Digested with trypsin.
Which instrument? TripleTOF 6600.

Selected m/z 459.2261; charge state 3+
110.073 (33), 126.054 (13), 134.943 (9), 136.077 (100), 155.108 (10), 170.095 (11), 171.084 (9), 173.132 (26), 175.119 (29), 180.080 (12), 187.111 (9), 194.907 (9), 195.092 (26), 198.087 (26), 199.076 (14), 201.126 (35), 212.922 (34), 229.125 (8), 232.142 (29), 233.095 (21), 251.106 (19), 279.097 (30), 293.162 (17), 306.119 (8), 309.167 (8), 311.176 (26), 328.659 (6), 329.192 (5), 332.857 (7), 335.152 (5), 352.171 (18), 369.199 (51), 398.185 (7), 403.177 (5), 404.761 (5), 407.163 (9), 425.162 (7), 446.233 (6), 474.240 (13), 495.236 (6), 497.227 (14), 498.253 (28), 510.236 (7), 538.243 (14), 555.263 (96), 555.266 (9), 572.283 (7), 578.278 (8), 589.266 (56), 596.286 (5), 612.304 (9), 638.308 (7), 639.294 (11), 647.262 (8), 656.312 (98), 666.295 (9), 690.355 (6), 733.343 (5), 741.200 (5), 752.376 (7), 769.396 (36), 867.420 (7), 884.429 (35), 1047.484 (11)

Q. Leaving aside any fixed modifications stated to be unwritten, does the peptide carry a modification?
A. None.

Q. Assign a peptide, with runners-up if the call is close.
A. QSIYDLTGEHGR
Confidence: 99%

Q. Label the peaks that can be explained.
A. [(175.119, "y1+"), (232.142, "y2+"), (369.199, "y3+"), (555.263, "y5+"), (656.312, "y6+"), (328.659, "y6++"), (769.396, "y7+"), (884.429, "y8+"), (1047.484, "y9+"), (352.171, "y3-NH3+"), (538.243, "y5-NH3+"), (752.376, "y7-NH3+"), (198.087, "b2-H2O+"), (474.240, "b4-H2O+"), (589.266, "b5-H2O+"), (279.097, "int(YD)"), (110.073, "immonium H"), (136.077, "immonium Y")]

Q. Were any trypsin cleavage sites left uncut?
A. None were missed.